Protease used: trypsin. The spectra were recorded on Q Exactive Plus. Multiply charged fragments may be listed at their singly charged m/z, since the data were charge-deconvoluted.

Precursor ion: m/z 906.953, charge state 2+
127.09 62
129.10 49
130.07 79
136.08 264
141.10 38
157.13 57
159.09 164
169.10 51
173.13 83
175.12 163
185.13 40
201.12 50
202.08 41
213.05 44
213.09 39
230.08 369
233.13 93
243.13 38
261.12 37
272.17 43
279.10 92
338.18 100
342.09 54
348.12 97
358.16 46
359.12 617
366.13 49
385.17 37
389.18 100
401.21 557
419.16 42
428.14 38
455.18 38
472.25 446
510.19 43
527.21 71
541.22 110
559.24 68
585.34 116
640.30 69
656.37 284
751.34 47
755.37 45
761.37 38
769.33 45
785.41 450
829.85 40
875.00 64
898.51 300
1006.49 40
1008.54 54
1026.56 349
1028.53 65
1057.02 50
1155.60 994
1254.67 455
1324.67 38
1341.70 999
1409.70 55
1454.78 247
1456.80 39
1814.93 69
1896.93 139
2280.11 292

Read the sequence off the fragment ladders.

The precursor has m/z 906.953 and charge 2+, which gives a neutral mass of 1811.891 Da.

y series, C-terminal end first, starting from the mass of water plus a proton (19.018):
y1 175.12: +156.10 = R
y3 401.21: +226.09 = possibly E + P (order not shown)
y4 472.25: +71.04 = A
y5 585.34: +113.09 = L/I
y6 656.37: +71.03 = A
y7 785.41: +129.04 = E
y8 898.51: +113.10 = L/I
y9 1026.56: +128.05 = Q
y10 1155.60: +129.04 = E
y11 1254.67: +99.07 = V
y12 1341.70: +87.03 = S
y13 1454.78: +113.08 = L/I
Step from the last y ion to MH+: 358.12 = residues not identified by this step

b ladder, starting at 1.007 for a proton, read from the N-terminus:
b2 230.08: +229.07 = possibly D + N (order not shown)
b3 359.12: +129.04 = E
b5 559.24: +200.12 = possibly L/I + S, or T + V (order not shown)

These steps get as far as [229.07]ELSVEQLEALA[226.09]R, leaving the gaps open. I and L are not distinguished.

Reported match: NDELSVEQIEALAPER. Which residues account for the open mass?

ND weighs 229.070, for the gap of 229.07.
PE weighs 226.095, for the gap of 226.09.
The peptide's calculated mass is 1811.890 Da.

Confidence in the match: 0.99
Ion assignments: 175.12 = y1+, 401.21 = y3+, 472.25 = y4+, 585.34 = y5+, 656.37 = y6+, 785.41 = y7+, 898.51 = y8+, 1026.56 = y9+, 1155.60 = y10+, 1254.67 = y11+, 1341.70 = y12+, 1454.78 = y13+, 230.08 = b2+, 359.12 = b3+, 559.24 = b5+, 1324.67 = y12-NH3+, 213.05 = b2-NH3+, 342.09 = b3-NH3+, 455.18 = b4-NH3+, 541.22 = b5-H2O+, 640.30 = b6-H2O+, 769.33 = b7-H2O+, 202.08 = a2+, 141.10 = int AP-CO, 157.13 = int AL-CO, 169.10 = int AP, 173.13 = int LS-CO, 185.13 = int AL, 201.12 = int LS, 243.13 = int EL, 358.16 = int DEL